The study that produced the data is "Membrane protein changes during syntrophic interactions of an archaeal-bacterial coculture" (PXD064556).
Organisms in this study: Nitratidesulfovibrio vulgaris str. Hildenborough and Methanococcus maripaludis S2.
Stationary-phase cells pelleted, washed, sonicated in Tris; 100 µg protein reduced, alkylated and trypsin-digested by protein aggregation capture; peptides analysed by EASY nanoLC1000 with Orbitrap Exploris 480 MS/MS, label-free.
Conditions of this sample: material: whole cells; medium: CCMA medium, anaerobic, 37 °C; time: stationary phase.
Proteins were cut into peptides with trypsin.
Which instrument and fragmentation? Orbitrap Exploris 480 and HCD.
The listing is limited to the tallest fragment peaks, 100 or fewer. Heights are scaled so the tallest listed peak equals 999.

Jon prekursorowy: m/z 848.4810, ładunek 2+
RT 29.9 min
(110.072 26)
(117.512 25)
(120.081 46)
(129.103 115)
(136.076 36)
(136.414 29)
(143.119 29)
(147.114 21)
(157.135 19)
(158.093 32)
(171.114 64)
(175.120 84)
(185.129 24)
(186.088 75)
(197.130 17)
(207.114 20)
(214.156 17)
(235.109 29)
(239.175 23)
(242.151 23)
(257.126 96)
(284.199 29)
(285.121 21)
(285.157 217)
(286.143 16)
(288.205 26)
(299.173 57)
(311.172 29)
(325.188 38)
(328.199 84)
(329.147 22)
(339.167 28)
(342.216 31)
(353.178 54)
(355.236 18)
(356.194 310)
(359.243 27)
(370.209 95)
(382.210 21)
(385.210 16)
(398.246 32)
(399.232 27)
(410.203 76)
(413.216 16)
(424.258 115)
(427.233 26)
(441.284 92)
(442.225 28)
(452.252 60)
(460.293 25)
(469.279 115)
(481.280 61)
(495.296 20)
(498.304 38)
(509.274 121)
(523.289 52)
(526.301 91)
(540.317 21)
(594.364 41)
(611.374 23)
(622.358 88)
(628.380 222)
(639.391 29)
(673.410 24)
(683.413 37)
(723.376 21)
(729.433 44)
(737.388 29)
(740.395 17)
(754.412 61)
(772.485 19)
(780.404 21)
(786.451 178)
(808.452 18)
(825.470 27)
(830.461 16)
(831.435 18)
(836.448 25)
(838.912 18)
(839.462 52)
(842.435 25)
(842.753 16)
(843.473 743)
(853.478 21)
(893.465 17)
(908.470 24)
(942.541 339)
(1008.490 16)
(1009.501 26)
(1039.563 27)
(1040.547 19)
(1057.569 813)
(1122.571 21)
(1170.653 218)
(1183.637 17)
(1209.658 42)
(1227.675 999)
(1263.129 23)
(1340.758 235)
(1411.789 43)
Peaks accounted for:
143.119 a2
157.135 internal AL-CO
158.093 y1-NH3
171.114 b2
175.120 y1
185.129 internal AL
186.088 internal AN
242.151 internal ALG
257.126 internal ANA
284.199 internal LGI
285.157 b3
286.143 internal GID
288.205 y2
299.173 internal NAL
328.199 a4
329.147 internal DVGG
339.167 b4-NH3
342.216 y3-NH3
355.236 internal ALGI
356.194 b4
359.243 y3
370.209 internal ANAL
385.210 internal GIDV
441.284 a5
452.252 b5-NH3
460.293 y4
469.279 b5
498.304 a6
509.274 b6-NH3
526.301 b6
622.358 b7-NH3
628.380 y6
639.391 b7
729.433 y7
737.388 b8-NH3
754.412 b8
786.451 y8
836.448 b9-NH3
843.473 y9
853.478 b9
942.541 y10
1039.563 y11-H2O
1040.547 y11-NH3
1057.569 y11
1170.653 y12
1209.658 y13-H2O
1227.675 y13
1340.758 y14
1411.789 y15
Candidate sequences:
  VANALGIDVGGTPATAIR | confident, 99%
Molecular formula: C73H126N22O24 | Monoisotopic mass: 1694.9315 Da | Error: +9.4 ppm | Explained intensity: 80% | Backbone bonds with an ion: 15 of 17 | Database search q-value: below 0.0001 | Protein's organism: Nitratidesulfovibrio vulgaris